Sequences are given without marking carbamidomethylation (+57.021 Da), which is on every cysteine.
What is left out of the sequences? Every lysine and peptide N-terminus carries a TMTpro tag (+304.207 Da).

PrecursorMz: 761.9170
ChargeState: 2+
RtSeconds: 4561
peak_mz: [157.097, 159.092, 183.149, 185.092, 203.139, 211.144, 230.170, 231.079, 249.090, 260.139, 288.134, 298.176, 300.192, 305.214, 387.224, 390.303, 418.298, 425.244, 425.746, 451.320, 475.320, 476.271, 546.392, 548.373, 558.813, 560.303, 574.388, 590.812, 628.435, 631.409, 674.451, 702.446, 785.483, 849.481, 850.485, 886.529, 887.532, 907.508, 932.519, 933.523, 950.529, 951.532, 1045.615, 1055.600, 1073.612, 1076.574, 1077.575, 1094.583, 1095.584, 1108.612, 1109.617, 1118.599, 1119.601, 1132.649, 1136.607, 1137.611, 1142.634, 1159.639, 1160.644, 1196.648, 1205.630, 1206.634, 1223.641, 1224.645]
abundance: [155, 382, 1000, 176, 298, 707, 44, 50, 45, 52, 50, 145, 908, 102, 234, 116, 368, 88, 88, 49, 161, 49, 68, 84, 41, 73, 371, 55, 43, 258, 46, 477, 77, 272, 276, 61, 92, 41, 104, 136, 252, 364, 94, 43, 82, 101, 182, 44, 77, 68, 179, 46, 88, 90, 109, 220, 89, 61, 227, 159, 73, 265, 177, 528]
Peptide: IGVGAM(+15.99)TWSPLA, probability 0.99
PTMs: oxidation on M6
Elemental formula: C63[13C]7H112N14[15N]2O19S
Precursor mass error: +0.6 ppm
Matched intensity: 68%
Cleavage: one end was not made by the enzyme
Residues the ladder does not order: L11-A12
Fragment assignments: 203.14 [y2] | 300.19 [y3] | 387.22 [y4] | 418.30 [b1] | 475.32 [b2] | 574.39 [b3] | 631.41 [b4] | 702.45 [b5] | 849.48 [b6] | 950.53 [b7] | 1136.61 [b8] | 1223.64 [b9] | 785.48 [b6-CH4SO] | 886.53 [b7-CH4SO] | 932.52 [b7-H2O] | 1118.60 [b8-H2O] | 1159.64 [b9-CH4SO] | 1205.63 [b9-H2O] | 390.30 [a1] | 546.39 [a3] | 674.45 [a5] | 1108.61 [a8] | 157.10 [int GV] | 183.15 [int PL-CO] | 185.09 [int SP] | 211.14 [int PL] | 231.08 [int M(+15.99)T-H2O] | 249.09 [int M(+15.99)T] | 260.14 [int TW-CO] | 288.13 [int TW] | 298.18 [int SPL] | 159.09 [Imm-W] | 305.21 [intact tag] | 850.49 [b6 iso1]

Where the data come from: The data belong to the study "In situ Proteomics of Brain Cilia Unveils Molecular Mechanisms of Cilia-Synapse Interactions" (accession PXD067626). The sample analysed here came from Mus musculus. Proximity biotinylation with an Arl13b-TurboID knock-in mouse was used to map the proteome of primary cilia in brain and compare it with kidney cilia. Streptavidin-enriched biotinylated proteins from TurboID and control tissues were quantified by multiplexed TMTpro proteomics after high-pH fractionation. Sample details: extract: streptavidin-enriched biotinylated proteins; fraction: fraction 11. Proteins were cut into peptides with trypsin. Which fragmentation method? HCD.